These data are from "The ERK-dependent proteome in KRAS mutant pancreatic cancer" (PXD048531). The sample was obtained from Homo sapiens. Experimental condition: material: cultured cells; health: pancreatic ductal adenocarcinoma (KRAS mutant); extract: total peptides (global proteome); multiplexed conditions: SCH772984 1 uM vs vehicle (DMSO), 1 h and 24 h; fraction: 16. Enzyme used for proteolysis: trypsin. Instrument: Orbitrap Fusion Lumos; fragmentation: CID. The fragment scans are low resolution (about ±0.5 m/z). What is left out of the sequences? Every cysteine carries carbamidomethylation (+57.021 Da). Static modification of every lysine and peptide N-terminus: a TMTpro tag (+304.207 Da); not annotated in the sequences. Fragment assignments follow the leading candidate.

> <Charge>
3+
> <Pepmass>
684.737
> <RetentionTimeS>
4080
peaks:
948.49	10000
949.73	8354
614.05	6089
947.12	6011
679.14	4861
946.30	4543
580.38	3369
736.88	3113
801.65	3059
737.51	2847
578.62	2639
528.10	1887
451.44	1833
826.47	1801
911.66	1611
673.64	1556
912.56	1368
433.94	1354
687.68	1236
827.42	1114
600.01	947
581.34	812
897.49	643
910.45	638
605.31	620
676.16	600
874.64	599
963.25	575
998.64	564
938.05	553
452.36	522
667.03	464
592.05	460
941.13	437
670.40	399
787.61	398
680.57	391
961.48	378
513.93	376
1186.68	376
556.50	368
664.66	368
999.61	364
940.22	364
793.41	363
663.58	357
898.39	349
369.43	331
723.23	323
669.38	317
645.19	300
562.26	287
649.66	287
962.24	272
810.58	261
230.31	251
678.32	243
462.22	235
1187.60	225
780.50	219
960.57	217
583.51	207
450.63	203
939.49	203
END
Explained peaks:
451.44  y1
580.38  y2
826.47  y4
897.49  y5
998.64  y6
1186.68  y8
737.51  b1
433.94  b2^2
528.10  b4^2
578.62  b5^2
614.05  b6^2
687.68  b7^2
736.88  b8^2
801.65  b9^2
452.36  y1 13C
581.34  y2 13C
827.42  y4 13C
898.39  y5 13C
999.61  y6 13C
1187.60  y8 13C
Likeliest peptide: KEGMTAFVEK
Confidence in the match: confident, 99%
Alternative assignments: none found
Modifications: only the fixed ones
Chemical formula: C74[13C]21H157N15[15N]6O25S
Bond coverage: 8 of 9
Protein's organism: Homo sapiens
Measured neutral mass: 2051.189 Da
Residues the ladder does not order: G3-M4